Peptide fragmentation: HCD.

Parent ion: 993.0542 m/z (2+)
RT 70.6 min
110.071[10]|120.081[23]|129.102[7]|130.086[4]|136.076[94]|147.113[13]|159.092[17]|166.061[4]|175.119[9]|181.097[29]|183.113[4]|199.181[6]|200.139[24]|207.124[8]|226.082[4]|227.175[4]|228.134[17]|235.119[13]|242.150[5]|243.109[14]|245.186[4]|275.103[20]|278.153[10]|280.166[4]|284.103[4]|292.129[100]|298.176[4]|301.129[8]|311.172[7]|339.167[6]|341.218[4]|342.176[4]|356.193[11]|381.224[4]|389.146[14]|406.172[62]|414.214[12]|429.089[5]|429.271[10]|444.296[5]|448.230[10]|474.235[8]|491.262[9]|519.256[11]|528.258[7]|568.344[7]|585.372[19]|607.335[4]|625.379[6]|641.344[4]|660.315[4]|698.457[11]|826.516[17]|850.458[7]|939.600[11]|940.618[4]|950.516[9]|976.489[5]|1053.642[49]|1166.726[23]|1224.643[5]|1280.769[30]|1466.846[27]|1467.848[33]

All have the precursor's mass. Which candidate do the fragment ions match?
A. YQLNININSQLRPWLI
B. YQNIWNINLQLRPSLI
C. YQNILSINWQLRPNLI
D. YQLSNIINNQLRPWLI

YQNIWNINLQLRPSLI, labeled B.

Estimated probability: 99%
What each peak is: b(2)+ (292.129); imm. Y (136.076); b(3)+ (406.172); y(9)+ (1053.642); y(12)+ iso1 (1467.848); y(11)+ (1280.769); y(12)+ (1466.846); internal NI-CO (200.139); y(10)+ (1166.726); b(2)-NH3+ (275.103); y(5)+ (585.372); y(7)+ (826.516); imm. W (159.092); internal NI (228.134); internal QN (243.109); b(3)-NH3+ (389.146); internal NIW (414.214); b(4)+ (519.256); y(8)+ (939.600); internal QNI (356.193); y(6)+ (698.457); y(4)+ (429.271); a(4)+ (491.262); internal WN (301.129); internal NIWN (528.258); y(5)-NH3+ (568.344); internal LQ (242.150); y(2)-H2O+ (227.175); internal INL (341.218); internal NIN (342.176); internal PSL-H2O (280.166); y(2)+ (245.186); internal PSL (298.176)